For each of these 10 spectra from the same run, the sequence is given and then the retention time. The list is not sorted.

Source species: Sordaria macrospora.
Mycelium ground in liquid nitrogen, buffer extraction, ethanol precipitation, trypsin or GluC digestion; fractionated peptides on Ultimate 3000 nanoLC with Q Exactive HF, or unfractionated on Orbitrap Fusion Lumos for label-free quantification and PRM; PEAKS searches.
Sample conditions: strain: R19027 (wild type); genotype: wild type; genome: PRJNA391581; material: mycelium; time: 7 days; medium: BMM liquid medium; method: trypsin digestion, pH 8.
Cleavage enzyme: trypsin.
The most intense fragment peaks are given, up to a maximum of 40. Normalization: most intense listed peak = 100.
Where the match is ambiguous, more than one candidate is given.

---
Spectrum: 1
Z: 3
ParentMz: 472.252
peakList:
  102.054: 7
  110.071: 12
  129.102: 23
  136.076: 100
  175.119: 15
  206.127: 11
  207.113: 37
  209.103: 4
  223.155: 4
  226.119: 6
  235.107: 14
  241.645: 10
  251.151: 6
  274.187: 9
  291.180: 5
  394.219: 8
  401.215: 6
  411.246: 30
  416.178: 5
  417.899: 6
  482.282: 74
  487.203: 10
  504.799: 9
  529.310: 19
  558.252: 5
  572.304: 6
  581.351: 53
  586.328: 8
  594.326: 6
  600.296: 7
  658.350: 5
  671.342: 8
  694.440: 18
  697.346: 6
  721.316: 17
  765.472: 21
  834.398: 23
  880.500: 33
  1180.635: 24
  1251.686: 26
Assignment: YAGDKDALVAHVR (99%)
Fragment assignments:
175.119,y_1
274.187,y_2
411.246,y_3
206.127,y_3++
482.282,y_4
241.645,y_4++
581.351,y_5
291.180,y_5++
694.440,y_6
765.472,y_7
880.500,y_8
504.799,y_9++
1180.635,y_11
1251.686,y_12
417.899,y_12+++
235.107,b_2
721.316,b_7
834.398,b_8
394.219,y_3-NH3
207.113,a_2
209.103,internal AH
416.178,internal GDKD
110.071,immonium H
136.076,immonium Y
Eluted at 17.3 min

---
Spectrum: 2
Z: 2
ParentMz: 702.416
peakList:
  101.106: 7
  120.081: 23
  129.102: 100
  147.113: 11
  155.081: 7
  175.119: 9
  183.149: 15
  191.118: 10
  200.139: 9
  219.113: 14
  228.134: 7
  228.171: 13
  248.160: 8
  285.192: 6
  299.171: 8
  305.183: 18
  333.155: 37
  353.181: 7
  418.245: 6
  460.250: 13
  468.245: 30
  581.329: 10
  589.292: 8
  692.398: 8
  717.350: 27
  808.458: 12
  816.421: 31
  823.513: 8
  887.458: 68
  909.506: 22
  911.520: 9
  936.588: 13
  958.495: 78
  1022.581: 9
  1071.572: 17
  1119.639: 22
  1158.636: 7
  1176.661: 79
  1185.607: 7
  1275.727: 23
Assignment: KVGPLTNLIYGTK (99%)
Fragment assignments:
147.113,y_1
248.160,y_2
305.183,y_3
468.245,y_4
581.329,y_5
808.458,y_7
909.506,y_8
1022.581,y_9
1119.639,y_10
1176.661,y_11
1275.727,y_12
228.171,b_2
285.192,b_3
823.513,b_8
936.588,b_9
129.102,y_1-H2O
101.106,a_1
Likely interfering peptide: FANLAAVQEGVER (2+, m/z 702.37): y_1 175.119, b_2 219.113, b_3 333.155, y_4 460.250, y_5 589.292, y_6 717.350, y_7 816.421, y_8 887.458, y_9 958.495
Eluted at 45.7 min

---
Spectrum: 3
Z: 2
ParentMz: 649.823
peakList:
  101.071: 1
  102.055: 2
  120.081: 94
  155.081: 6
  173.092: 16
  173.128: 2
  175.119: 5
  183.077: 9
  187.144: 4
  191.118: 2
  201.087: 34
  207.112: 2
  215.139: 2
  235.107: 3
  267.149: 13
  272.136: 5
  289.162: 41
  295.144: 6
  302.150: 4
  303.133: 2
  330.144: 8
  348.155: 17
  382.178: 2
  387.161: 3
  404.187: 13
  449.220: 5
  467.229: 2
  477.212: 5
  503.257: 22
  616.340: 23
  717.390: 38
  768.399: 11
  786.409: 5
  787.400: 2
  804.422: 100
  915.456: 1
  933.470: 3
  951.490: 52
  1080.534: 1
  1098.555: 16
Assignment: EAFFSTLVDNR (99%)
Fragment assignments:
175.119,y_1
289.162,y_2
404.187,y_3
503.257,y_4
616.340,y_5
717.390,y_6
804.422,y_7
951.490,y_8
1098.555,y_9
201.087,b_2
348.155,b_3
272.136,y_2-NH3
387.161,y_3-NH3
786.409,y_7-H2O
787.400,y_7-NH3
933.470,y_8-H2O
183.077,b_2-H2O
330.144,b_3-H2O
477.212,b_4-H2O
102.055,a_1
173.092,a_2
187.144,internal TL-CO
207.112,internal FS-CO
215.139,internal TL
235.107,internal FS
267.149,internal FF-CO
295.144,internal FF
382.178,internal FFS
120.081,immonium F
Eluted at 61.1 min

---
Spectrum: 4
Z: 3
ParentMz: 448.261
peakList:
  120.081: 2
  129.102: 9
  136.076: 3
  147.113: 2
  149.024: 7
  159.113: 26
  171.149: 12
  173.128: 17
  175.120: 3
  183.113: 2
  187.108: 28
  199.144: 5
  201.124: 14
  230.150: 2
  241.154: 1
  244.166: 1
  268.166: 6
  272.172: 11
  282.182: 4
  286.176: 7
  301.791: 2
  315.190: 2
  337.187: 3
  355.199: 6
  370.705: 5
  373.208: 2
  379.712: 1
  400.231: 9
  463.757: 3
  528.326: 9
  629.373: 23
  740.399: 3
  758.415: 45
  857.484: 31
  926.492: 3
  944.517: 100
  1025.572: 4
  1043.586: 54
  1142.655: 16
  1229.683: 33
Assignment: ISVVSVETKQPR (99%)
Fragment assignments:
175.120,y_1
272.172,y_2
400.231,y_3
528.326,y_4
629.373,y_5
315.190,y_5++
758.415,y_6
379.712,y_6++
857.484,y_7
944.517,y_8
1043.586,y_9
1142.655,y_10
1229.683,y_11
201.124,b_2
740.399,y_6-H2O
370.705,y_6-H2O++
1025.572,y_9-H2O
183.113,b_2-H2O
282.182,b_3-H2O
173.128,a_2
159.113,internal SV-CO
171.149,internal VV-CO
187.108,internal SV
199.144,internal VV
230.150,internal TK
268.166,internal SVV-H2O
286.176,internal SVV
373.208,internal SVVS
Eluted at 23.1 min

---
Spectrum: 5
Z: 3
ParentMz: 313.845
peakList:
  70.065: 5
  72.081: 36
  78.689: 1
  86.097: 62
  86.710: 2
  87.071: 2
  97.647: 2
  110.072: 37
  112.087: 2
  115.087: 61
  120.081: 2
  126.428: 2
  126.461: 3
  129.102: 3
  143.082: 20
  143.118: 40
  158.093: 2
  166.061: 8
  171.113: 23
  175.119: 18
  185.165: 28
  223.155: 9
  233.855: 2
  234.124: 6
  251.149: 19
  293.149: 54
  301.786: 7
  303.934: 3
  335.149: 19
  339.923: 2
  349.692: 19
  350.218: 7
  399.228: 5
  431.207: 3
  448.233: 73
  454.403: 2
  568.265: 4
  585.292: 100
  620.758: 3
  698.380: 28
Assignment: AAVIHLC[Carbamidomethyl]R (99%)
Fragment assignments:
175.119,y_1
335.149,y_2
448.233,y_3
585.292,y_4
293.149,y_4++
698.380,y_5
349.692,y_5++
399.228,y_6++
143.082,b_2
158.093,y_1-NH3
431.207,y_3-NH3
568.265,y_4-NH3
115.087,a_2
143.118,internal AV-CO
171.113,internal AV
223.155,internal IH-CO
251.149,internal IH
350.218,internal VIH
72.081,immonium V
86.097,immonium L/I
110.072,immonium H
112.087,immonium R-NH3
Eluted at 14.5 min

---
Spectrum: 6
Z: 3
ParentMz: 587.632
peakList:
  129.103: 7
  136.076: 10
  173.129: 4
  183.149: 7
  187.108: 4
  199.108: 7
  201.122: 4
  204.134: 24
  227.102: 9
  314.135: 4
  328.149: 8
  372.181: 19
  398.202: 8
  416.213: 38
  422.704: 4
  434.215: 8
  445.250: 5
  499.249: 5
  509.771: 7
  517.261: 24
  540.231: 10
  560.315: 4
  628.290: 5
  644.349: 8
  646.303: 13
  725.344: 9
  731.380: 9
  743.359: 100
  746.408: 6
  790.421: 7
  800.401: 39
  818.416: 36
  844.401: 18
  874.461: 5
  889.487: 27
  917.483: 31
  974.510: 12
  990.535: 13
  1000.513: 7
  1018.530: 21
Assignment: YNRPISSVTPETPDGK (99%)
Fragment assignments:
204.134,y_2
416.213,y_4
517.261,y_5
646.303,y_6
743.359,y_7
372.181,y_7++
844.401,y_8
422.704,y_8++
434.215,b_3
644.349,b_5
731.380,b_6
818.416,b_7
917.483,b_8
1018.530,b_9
509.771,b_9++
129.103,y_1-H2O
187.108,y_2-NH3
398.202,y_4-H2O
499.249,y_5-H2O
628.290,y_6-H2O
725.344,y_7-H2O
800.401,b_7-H2O
1000.513,b_9-H2O
790.421,a_7
889.487,a_8
990.535,a_9
173.129,internal IS-CO
199.108,internal TP
201.122,internal IS
227.102,internal PE
314.135,internal TPD
328.149,internal TPE
540.231,internal PETPD
136.076,immonium Y
Eluted at 24.3 min

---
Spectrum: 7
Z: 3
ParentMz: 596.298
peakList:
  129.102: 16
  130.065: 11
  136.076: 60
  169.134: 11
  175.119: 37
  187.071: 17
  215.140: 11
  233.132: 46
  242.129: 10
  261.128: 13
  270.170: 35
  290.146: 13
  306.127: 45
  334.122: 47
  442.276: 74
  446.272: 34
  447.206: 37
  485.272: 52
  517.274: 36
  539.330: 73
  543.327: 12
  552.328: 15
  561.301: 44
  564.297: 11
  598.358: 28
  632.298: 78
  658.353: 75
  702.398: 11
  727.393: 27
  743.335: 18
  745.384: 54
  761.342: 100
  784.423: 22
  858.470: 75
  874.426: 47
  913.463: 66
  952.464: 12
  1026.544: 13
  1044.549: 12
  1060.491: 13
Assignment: KADAVLEGELEDNLDR (99%)
Fragment assignments:
175.119,y_1
290.146,y_2
517.274,y_4
632.298,y_5
761.342,y_6
874.426,y_7
1060.491,y_9
485.272,b_5
598.358,b_6
727.393,b_7
784.423,b_8
913.463,b_9
1026.544,b_10
743.335,y_6-H2O
Eluted at 47.3 min

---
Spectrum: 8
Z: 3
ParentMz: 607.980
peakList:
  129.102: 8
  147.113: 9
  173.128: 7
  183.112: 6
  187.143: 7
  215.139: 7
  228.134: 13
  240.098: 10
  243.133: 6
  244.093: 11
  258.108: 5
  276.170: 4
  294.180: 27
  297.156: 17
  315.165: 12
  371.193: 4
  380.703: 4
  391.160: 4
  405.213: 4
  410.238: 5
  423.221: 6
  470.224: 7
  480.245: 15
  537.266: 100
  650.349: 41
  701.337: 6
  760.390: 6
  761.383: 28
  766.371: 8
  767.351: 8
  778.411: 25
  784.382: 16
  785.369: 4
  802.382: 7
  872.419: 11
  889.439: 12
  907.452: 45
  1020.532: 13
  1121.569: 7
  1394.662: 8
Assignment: INSIGSETLEQIGGEFK (99%)
Fragment assignments:
147.113,y_1
294.180,y_2
423.221,y_3
480.245,y_4
537.266,y_5
650.349,y_6
778.411,y_7
907.452,y_8
1020.532,y_9
1121.569,y_10
1394.662,y_13
228.134,b_2
315.165,b_3
701.337,b_7
802.382,b_8
129.102,y_1-H2O
276.170,y_2-H2O
405.213,y_3-H2O
760.390,y_7-H2O
761.383,y_7-NH3
380.703,y_7-H2O++
889.439,y_8-H2O
297.156,b_3-H2O
410.238,b_4-H2O
784.382,b_8-H2O
785.369,b_8-NH3
187.143,internal TL-CO
215.139,internal TL
240.098,internal EQ-H2O
243.133,internal LE
244.093,internal GGE
258.108,internal EQ
371.193,internal LEQ
391.160,internal GGEF
Eluted at 67.4 min

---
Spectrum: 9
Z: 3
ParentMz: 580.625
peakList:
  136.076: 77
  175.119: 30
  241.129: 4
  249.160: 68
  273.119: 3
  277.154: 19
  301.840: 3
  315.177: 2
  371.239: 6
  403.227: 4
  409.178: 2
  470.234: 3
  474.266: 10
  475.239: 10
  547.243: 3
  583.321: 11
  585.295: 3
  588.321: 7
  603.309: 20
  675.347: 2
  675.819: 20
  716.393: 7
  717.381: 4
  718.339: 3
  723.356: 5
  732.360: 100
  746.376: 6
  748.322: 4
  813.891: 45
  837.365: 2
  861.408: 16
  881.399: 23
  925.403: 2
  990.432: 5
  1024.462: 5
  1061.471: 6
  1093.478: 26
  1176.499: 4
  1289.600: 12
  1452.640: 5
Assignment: LYLTRPDYDEAIDR (99%)
Fragment assignments:
175.119,y_1
403.227,y_3
474.266,y_4
603.309,y_5
718.339,y_6
881.399,y_7
1093.478,y_9
547.243,y_9++
675.819,y_11++
732.360,y_12++
813.891,y_13++
277.154,b_2
273.119,y_2-NH3
585.295,y_5-H2O
723.356,y_12-H2O++
249.160,a_2
371.239,internal LTR
470.234,internal TRPD
136.076,immonium Y
Eluted at 43.9 min

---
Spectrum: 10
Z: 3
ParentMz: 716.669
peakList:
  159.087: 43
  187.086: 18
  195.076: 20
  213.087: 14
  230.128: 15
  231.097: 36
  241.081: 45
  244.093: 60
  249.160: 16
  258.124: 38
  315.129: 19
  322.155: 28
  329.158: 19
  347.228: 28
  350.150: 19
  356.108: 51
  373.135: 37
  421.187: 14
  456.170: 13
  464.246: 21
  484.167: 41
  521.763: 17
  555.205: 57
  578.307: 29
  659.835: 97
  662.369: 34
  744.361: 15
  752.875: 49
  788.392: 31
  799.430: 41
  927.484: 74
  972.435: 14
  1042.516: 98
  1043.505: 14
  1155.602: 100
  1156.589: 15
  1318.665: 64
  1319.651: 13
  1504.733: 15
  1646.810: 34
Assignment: EEDQAAWYLDGAHTVDSLK (99%)
Fragment assignments:
347.228,y_3
662.369,y_6
799.430,y_7
927.484,y_9
464.246,y_9++
1042.516,y_10
521.763,y_10++
1155.602,y_11
578.307,y_11++
1318.665,y_12
659.835,y_12++
1504.733,y_13
752.875,y_13++
788.392,y_14++
1646.810,y_15
744.361,y_13-NH3++
241.081,b_2-H2O
356.108,b_3-H2O
484.167,b_4-H2O
555.205,b_5-H2O
231.097,a_2
230.128,internal AW-CO
244.093,internal DQ
258.124,internal AW
315.129,internal DQA
322.155,internal WY-CO
329.158,internal AAW
350.150,internal WY
373.135,internal EDQ
421.187,internal AWY
Eluted at 59.0 min